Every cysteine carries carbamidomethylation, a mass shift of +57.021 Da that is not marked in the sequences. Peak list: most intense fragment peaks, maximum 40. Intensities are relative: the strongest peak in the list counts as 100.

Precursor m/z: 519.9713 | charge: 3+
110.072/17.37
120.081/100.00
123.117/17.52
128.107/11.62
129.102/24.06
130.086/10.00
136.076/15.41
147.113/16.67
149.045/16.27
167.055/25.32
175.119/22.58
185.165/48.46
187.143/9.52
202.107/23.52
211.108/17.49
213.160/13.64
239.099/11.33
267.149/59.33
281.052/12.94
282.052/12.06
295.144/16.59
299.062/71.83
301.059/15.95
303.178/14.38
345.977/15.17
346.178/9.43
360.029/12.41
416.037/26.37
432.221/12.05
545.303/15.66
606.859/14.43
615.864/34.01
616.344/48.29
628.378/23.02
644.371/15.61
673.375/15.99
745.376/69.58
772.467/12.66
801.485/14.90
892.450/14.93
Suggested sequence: VLDPFTIKP(+15.99)LDRK 35%
Peaks accounted for: 120.081 = immonium F, 129.102 = y1-H2O+, 130.086 = y1-NH3+, 147.113 = y1+, 185.165 = a2+, 213.160 = b2+, 346.178 = internal PFT, 606.859 = y10-H2O++, 615.864 = y10++, 644.371 = y5+, 673.375 = y11++, 772.467 = y6+

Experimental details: Origin (species): Mus musculus. Recorded for this sample: strain: C57BL/6; material: jejunum enterocytes. Digestion of the proteins employed trypsin. Peptides were fragmented with HCD.